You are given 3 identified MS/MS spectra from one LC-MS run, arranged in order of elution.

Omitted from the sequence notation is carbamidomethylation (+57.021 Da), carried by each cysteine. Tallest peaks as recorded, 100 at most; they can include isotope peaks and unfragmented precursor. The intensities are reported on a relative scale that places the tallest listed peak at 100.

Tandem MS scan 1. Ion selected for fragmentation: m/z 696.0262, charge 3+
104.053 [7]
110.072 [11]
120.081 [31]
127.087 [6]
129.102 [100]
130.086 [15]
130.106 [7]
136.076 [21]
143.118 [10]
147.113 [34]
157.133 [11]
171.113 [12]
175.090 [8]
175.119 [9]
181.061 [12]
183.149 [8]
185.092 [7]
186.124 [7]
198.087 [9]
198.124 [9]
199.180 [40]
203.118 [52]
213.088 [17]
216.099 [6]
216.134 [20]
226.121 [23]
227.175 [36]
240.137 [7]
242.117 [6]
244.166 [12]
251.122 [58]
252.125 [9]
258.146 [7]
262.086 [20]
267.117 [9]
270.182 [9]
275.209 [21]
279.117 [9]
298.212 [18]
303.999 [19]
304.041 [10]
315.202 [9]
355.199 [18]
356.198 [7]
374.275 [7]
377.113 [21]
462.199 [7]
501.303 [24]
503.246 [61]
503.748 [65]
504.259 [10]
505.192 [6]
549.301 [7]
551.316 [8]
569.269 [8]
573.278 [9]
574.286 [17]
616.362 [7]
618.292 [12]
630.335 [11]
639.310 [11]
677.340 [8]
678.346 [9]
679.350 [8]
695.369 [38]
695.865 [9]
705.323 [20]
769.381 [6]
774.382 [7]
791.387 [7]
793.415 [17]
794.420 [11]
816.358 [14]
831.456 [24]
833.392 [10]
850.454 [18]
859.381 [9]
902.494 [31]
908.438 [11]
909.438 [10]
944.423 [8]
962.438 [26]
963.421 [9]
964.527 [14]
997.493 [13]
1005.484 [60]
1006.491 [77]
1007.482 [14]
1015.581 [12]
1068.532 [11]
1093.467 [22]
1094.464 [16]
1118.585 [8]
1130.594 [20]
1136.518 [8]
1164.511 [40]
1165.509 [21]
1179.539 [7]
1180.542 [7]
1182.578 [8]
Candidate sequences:
1. SKVYANQLNAM[Oxidation]FDDVVKK (90%)
Explained intensity: 21%; Bonds covered: 11 of 17; Protein match: ATP synthase gamma chain (atpG, A0AAI8QGD5); Protein's organism: Helicobacter cinaedi
Annotation: {"147.113": "y1", "275.209": "y2", "374.275": "y3", "850.454": "y7", "997.493": "y8", "1068.532": "y9", "1182.578": "y10", "769.381": "y13^2", "216.134": "b2", "315.202": "b3", "549.301": "b5", "791.387": "b7", "129.102": "y1-H2O", "130.086": "y1-NH3", "1118.585": "y10-CH4SO", "198.124": "b2-H2O", "774.382": "b7-NH3", "104.053": "imm(M)", "120.081": "imm(F)", "136.076": "imm(Y)", "130.106": "y1-H2O+i"}

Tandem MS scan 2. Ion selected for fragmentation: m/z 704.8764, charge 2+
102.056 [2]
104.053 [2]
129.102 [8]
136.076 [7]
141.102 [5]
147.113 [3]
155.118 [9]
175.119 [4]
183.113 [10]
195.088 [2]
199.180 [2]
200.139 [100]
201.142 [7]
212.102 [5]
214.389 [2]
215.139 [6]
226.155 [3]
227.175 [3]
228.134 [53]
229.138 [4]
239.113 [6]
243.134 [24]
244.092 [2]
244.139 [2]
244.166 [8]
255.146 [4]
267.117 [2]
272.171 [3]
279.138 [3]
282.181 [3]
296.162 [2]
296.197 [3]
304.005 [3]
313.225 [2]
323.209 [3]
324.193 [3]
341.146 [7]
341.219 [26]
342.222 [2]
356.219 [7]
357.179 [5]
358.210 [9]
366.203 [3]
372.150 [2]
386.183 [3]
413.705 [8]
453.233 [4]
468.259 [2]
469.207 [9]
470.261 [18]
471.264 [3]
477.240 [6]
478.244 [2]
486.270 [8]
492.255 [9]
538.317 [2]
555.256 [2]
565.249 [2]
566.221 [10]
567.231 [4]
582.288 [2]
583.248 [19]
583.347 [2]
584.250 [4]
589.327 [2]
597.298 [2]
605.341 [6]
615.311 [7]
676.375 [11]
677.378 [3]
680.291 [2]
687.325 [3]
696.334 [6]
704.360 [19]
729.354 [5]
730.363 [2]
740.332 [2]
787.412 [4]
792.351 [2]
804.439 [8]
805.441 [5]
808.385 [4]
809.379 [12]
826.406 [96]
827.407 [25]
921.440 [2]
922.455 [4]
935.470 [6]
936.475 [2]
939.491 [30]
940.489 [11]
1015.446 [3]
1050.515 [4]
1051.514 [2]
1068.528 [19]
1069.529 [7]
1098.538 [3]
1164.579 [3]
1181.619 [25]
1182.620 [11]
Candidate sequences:
1. NILELPNEQNPK (99%)
Explained intensity: 75%; Bonds covered: 10 of 11; Protein match: Ribosomal RNA small subunit methyltransferase I (rsmI, A0AAI8QG21); Protein's organism: Helicobacter cinaedi
Annotation: {"147.113": "y1", "244.166": "y2", "358.210": "y3", "486.270": "y4", "615.311": "y5", "729.354": "y6", "826.406": "y7", "413.705": "y7^2", "939.491": "y8", "1068.528": "y9", "1181.619": "y10", "228.134": "b2", "341.219": "b3", "470.261": "b4", "583.347": "b5", "129.102": "y1-H2O", "226.155": "y2-H2O", "468.259": "y4-H2O", "597.298": "y5-H2O", "809.379": "y7-NH3", "1050.515": "y9-H2O", "323.209": "b3-H2O", "324.193": "b3-NH3", "453.233": "b4-NH3", "200.139": "a2", "313.225": "a3", "199.180": "int. IL-CO", "212.102": "int. PN", "215.139": "int. LE-CO", "227.175": "int. IL", "243.134": "int. LE", "244.092": "int. NE", "341.146": "int. PNE", "356.219": "int. ILE", "372.150": "int. NEQ", "469.207": "int. PNEQ", "583.248": "int. PNEQN", "102.056": "imm(E)", "201.142": "a2+i", "229.138": "b2+i", "244.139": "int. LE+i", "342.222": "b3+i", "471.264": "b4+i", "584.250": "int. PNEQN+i", "730.363": "y6+i", "827.407": "y7+i", "940.489": "y8+i", "1051.514": "y9-H2O+i", "1069.529": "y9+i", "1182.620": "y10+i"}

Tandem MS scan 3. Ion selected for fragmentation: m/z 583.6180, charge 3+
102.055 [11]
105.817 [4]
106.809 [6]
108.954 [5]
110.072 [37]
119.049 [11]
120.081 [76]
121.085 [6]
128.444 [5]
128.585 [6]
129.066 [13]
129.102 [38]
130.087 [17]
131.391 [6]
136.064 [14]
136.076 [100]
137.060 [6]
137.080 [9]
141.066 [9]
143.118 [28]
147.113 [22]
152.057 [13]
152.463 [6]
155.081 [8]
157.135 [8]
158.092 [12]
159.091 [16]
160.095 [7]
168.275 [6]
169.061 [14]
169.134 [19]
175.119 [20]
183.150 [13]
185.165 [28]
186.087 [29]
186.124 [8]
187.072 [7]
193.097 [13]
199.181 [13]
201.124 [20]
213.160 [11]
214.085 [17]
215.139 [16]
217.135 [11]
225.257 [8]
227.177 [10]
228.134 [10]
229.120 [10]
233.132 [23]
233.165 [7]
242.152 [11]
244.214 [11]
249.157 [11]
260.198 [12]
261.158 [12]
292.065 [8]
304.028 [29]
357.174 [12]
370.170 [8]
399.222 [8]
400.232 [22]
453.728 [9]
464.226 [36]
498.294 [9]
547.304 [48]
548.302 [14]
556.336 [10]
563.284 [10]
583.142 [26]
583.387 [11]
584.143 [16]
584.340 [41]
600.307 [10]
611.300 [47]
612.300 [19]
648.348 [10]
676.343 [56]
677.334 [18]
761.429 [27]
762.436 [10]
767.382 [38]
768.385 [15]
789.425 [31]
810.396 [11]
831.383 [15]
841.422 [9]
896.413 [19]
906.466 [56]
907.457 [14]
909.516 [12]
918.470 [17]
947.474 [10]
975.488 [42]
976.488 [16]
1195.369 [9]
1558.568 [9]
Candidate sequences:
1. FRDLSGLEGYFAM[Oxidation]AR (99%)
Explained intensity: 41%; Bonds covered: 7 of 14; Protein match: 5-methyltetrahydropteroyltriglutamate--homocysteine S-methyltransferase (metE, A0AAI8QHW5); Protein's organism: Helicobacter cinaedi
Annotation: {"175.119": "y1", "464.226": "y4", "611.300": "y5", "831.383": "y7", "676.343": "b6", "789.425": "b7", "918.470": "b8", "975.488": "b9", "158.092": "y1-NH3", "400.232": "y4-CH4SO", "547.304": "y5-CH4SO", "767.382": "y7-CH4SO", "648.348": "a6", "761.429": "a7", "102.055": "imm(E)", "120.081": "imm(F)", "136.076": "imm(Y)", "121.085": "imm(F)+i", "137.080": "imm(Y)+i", "548.302": "y5-CH4SO+i", "612.300": "y5+i", "762.436": "a7+i", "768.385": "y7-CH4SO+i", "976.488": "b9+i"}

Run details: Sample: Helicobacter cinaedi CCUG 18818 = ATCC BAA-847. The sample: strain: ATCC BAA-847. Protease used: trypsin. Acquired on Q Exactive HF.